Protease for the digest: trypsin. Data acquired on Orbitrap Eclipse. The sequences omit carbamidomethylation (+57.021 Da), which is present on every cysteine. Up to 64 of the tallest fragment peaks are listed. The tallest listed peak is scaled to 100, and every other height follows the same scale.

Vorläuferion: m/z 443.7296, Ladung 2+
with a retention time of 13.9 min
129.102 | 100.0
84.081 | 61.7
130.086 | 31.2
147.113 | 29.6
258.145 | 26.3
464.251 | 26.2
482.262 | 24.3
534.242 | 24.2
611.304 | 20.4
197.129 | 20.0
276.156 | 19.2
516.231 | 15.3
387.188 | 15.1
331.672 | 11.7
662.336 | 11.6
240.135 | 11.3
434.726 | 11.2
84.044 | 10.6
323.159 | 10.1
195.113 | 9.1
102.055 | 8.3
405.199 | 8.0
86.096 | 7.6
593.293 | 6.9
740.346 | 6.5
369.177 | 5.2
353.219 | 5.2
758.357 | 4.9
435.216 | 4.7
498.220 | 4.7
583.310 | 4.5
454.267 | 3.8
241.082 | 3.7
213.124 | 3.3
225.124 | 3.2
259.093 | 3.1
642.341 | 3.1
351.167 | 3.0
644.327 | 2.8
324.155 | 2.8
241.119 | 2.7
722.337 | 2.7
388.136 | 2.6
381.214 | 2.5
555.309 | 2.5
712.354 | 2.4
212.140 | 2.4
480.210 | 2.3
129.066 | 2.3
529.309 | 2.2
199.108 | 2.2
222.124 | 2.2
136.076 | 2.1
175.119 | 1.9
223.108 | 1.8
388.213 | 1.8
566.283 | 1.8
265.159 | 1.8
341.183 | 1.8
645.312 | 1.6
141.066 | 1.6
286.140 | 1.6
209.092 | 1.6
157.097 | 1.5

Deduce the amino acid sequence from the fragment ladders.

From precursor m/z 443.7296 and charge 2+, the neutral mass comes to 885.445 Da.

y fragments, read from the C-terminus, starting with one water and one proton (19.018):
y1 147.113: +128.095 = K
y2 276.156: +129.043 = E
y3 405.199: +129.043 = E
y4 534.242: +129.043 = E
y5 662.336: +128.094 = K
Going from the last y ion to the whole peptide (MH+): 224.12 = an open gap

b ions in order from the N-terminus, measured from a proton (1.007):
b 225.124: +224.117 = an open gap
b 353.219: +128.095 = K
b 482.262: +129.043 = E
b 611.304: +129.042 = E
b 740.346: +129.042 = E
Whole peptide (MH+, less water) minus the last b ion: 128.10 = K

That gives <gap 224.117>KEEEK; these steps do not settle the rest.

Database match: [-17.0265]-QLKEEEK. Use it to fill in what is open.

224.117: [-17.0265]-QL, 224.116 by calculation
Whole peptide: calculated 885.444 Da, measured 885.445.

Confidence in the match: 0.99
Peak assignments:
84.044 → a1+
84.081 → immonium K-NH3
86.096 → immonium L/I
102.055 → immonium E
129.102 → y1-H2O+
130.086 → y1-NH3+
147.113 → y1+
197.129 → a2+
225.124 → b2+
241.082 → internal-EE-H2O
258.145 → y2-H2O+
259.093 → internal-EE
276.156 → y2+
323.159 → y5-NH3++
331.672 → y5++
353.219 → b3+
387.188 → y3-H2O+
388.136 → internal-EEE
388.213 → y6++
405.199 → y3+
434.726 → precursor-H2O++
435.216 → precursor-NH3++
454.267 → a4+
464.251 → b4-H2O+
482.262 → b4+
516.231 → y4-H2O+
534.242 → y4+
583.310 → a5+
593.293 → b5-H2O+
611.304 → b5+
644.327 → y5-H2O+
645.312 → y5-NH3+
662.336 → y5+
712.354 → a6+
722.337 → b6-H2O+
740.346 → b6+